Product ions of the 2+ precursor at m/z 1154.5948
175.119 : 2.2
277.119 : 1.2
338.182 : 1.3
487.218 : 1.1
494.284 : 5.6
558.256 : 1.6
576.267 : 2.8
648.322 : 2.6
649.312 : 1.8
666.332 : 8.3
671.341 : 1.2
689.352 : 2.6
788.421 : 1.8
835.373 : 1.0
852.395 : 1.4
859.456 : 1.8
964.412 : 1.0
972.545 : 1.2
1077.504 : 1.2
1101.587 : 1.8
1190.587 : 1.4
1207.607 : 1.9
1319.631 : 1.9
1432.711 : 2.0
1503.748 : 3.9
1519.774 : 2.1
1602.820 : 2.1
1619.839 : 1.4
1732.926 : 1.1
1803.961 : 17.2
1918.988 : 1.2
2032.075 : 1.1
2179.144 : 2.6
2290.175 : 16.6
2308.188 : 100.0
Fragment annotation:
m/z 175.12: y1
m/z 338.18: y2
m/z 494.28: y3
m/z 666.33: y5
m/z 852.40: y7
m/z 1207.61: y10
m/z 1619.84: y14
m/z 1732.93: y15
m/z 1803.96: y16
m/z 1918.99: y17
m/z 2032.08: y18
m/z 2179.14: y19
m/z 277.12: b2
m/z 576.27: b5
m/z 689.35: b6
m/z 788.42: b7
m/z 859.46: b8
m/z 972.55: b9
m/z 1101.59: b10
m/z 648.32: y5-H2O
m/z 649.31: y5-NH3
m/z 835.37: y7-NH3
m/z 964.41: y8-NH3
m/z 1077.50: y9-NH3
m/z 1190.59: y10-NH3
m/z 1319.63: y11-NH3
m/z 1432.71: y12-NH3
m/z 1503.75: y13-NH3
m/z 1602.82: y14-NH3
m/z 487.22: b4-H2O
m/z 558.26: b5-H2O
m/z 671.34: b6-H2O
m/z 2308.19: parent
Hits:
1. EFLDALVALELLEADGDRYR: firm
Formula: C103H162N26O34
Explained intensity: 91%
Cleavages seen: 15 of 19
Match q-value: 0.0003
Protein: Demethylspheroidene O-methyltransferase (crtF1, A0ABY3YU44)
Protein's organism: Streptomyces rimosus
Neutral mass: 2307.175 Da
Order not shown by the fragments: L11-E13, A14-D15, G16-D17

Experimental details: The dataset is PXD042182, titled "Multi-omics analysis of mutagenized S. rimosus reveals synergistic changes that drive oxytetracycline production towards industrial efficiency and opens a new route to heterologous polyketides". Sample: Streptomyces rimosus subsp. rimosus. Protease for the digest: trypsin. Mass spectrometer: Q Exactive HF. Fragments with a clear isotope pattern were recalculated as singly charged ions.